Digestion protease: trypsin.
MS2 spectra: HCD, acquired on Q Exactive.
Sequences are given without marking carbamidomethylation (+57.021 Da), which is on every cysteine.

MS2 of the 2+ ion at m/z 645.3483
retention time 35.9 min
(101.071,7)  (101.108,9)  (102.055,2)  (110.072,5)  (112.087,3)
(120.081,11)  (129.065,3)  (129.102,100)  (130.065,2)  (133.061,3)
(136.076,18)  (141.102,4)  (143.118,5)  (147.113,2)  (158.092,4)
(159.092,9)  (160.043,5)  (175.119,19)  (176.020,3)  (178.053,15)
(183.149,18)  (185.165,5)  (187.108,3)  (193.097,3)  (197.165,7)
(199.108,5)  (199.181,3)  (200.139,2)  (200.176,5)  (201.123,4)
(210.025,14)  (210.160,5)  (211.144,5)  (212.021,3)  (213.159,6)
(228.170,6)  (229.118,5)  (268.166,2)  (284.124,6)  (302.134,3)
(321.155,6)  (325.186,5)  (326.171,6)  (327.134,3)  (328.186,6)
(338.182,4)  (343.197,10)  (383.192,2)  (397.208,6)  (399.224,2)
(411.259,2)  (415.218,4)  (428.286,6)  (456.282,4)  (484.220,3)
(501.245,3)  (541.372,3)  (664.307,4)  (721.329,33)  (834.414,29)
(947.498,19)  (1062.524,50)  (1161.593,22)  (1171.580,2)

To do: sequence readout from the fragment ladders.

The neutral mass of the precursor (m/z 645.3483, 2+) is 1288.682 Da.

The y ions, taken from the C-terminus, build up from water plus a proton (19.018):
y1 175.119: +156.101 = R
y2 338.182: +163.063 = Y
y3 501.245: +163.063 = Y
y4 664.307: +163.062 = Y
y5 721.329: +57.022 = G
y6 834.414: +113.085 = L/I
y7 947.498: +113.084 = L/I
y8 1062.524: +115.026 = D
y9 1161.593: +99.069 = V
Spacing between the final y ion and MH+: 128.10 = K

b series read N-terminus first; origin at a proton (1.007):
b2 228.170: +227.163 = a mass that would fit K + V
b3 343.197: +115.027 = D
b4 456.282: +113.085 = L/I

The peptide matched here is KVDILGYYYR; its mass is calculated as 1288.682 Da. The mass differences alone cannot distinguish L from I.

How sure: secure, 99%
What each peak is: 101.108 (a1); 112.087 (imm. R-NH3); 136.076 (imm. Y); 158.092 (y1-NH3); 175.119 (y1); 200.176 (a2); 201.123 (internal DI-CO); 210.160 (b2-H2O); 211.144 (b2-NH3); 228.170 (b2); 229.118 (internal DI); 321.155 (y2-NH3); 325.186 (b3-H2O); 326.171 (b3-NH3); 327.134 (internal YY); 328.186 (internal VDI); 338.182 (y2); 343.197 (b3); 399.224 (internal DILG); 428.286 (a4); 456.282 (b4); 484.220 (y3-NH3); 501.245 (y3); 664.307 (y4); 721.329 (y5); 834.414 (y6); 947.498 (y7); 1062.524 (y8); 1161.593 (y9)